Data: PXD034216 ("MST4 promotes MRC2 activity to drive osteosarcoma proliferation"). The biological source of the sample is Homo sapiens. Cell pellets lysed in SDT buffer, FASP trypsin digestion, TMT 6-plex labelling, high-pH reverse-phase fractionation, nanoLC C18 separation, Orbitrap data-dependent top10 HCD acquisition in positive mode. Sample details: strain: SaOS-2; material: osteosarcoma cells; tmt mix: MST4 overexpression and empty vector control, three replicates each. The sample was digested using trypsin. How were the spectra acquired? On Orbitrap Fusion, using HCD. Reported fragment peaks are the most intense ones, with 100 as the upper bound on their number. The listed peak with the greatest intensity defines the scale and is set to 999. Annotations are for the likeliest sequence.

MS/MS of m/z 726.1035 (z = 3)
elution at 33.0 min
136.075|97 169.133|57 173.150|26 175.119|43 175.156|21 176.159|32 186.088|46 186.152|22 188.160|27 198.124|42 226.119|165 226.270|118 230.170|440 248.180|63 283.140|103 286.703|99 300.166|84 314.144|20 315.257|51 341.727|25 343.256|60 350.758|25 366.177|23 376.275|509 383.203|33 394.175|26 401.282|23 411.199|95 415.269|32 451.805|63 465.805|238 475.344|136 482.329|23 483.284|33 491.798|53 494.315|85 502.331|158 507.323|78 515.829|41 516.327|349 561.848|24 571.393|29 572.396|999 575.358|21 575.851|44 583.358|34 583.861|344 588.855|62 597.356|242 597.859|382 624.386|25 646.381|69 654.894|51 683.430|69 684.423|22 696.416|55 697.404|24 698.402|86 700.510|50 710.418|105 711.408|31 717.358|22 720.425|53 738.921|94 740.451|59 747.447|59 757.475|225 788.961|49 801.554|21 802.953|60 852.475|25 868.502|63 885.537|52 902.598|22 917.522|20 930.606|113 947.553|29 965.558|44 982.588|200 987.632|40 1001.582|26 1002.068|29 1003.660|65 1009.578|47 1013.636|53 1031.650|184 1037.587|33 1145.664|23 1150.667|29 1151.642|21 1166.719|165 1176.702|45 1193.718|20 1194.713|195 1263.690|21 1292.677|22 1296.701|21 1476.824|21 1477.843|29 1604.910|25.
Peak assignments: 376.275 -> y1, 475.344 -> y2, 572.396 -> y3, 286.703 -> y3^2, 757.475 -> y5, 885.537 -> y6, 982.588 -> y7, 491.798 -> y7^2, 1145.664 -> y8, 917.522 -> y12^2, 343.256 -> b1, 700.510 -> b2, 350.758 -> b2^2, 801.554 -> b3, 401.282 -> b3^2, 930.606 -> b4, 465.805 -> b4^2, 1031.650 -> b5, 516.327 -> b5^2, 1194.713 -> b6, 597.859 -> b6^2, 646.381 -> b7^2, 710.418 -> b8^2, 1476.824 -> b9, 738.921 -> b9^2, 1604.910 -> b10, 802.953 -> b10^2, 683.430 -> y4-17, 740.451 -> y5-17, 868.502 -> y6-17, 965.558 -> y7-17, 483.284 -> y7-17^2, 1013.636 -> b5-18, 507.323 -> b5-18^2, 1176.702 -> b6-18, 588.855 -> b6-18^2, 315.257 -> a1, 1003.660 -> a5, 1166.719 -> a6, 720.425 -> precursor-17^3, 186.088 -> QG internal, 198.124 -> PQ-28 internal, 226.119 -> PQ internal, 283.140 -> PQG internal, 314.144 -> QGQ internal, 411.199 -> PQGQ internal, 136.075 -> imm Y, 230.170 -> tag ion
Sequences that fit: {"[TMT6plex]-IK[TMT6plex]TETYPQGQPVK[TMT6plex]": "99%"}
Chemical formula: C91[13C]12H169N20[15N]3O27
Monoisotopic mass: 2175.2872 Da
Error: +0.7 ppm
Explained intensity: 71%
Cleavages seen: 12 of 12
From protein: S1 RNA-binding domain-containing protein 1 (SRBD1, Q8N5C6)
Observed mass: 2175.289 Da
Order not shown by the fragments: none